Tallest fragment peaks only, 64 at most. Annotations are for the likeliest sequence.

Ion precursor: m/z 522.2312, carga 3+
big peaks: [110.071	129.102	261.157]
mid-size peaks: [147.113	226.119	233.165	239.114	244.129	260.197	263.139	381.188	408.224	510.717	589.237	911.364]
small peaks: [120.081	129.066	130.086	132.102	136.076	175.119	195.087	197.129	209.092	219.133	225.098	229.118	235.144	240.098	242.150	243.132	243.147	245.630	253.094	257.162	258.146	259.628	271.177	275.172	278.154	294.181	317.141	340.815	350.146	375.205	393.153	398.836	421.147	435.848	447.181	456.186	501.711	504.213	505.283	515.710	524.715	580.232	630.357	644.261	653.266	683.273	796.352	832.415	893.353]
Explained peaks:
- 110.071: immonium H
- 132.102: y1
- 136.076: immonium Y
- 226.119: int. TAA-H2O
- 239.114: b2
- 242.150: y2-H2O
- 243.132: y2-NH3
- 244.129: int. TAA
- 259.628: b5^2
- 317.141: b6^2
- 381.188: b4
- 447.181: b8-H2O^2
- 456.186: b8^2
- 515.710: b9-H2O^2
- 524.715: b9^2
- 580.232: b10-H2O^2
- 589.237: b10^2
- 644.261: b11-H2O^2
- 653.266: b11^2
- 893.353: b8-H2O
- 911.364: b8
Peptide call: HTAAHDYDHEQQL
Reliability: 99%
Other candidates: -
Elemental formula: C66H93N21O24
Monoisotopic mass: 1563.6702 Da
Error: +1.0 ppm
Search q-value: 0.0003
Observed mass: 1563.672 Da

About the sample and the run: Digested with trypsin. Spectra from Orbitrap Exploris 480, fragmentation method HCD.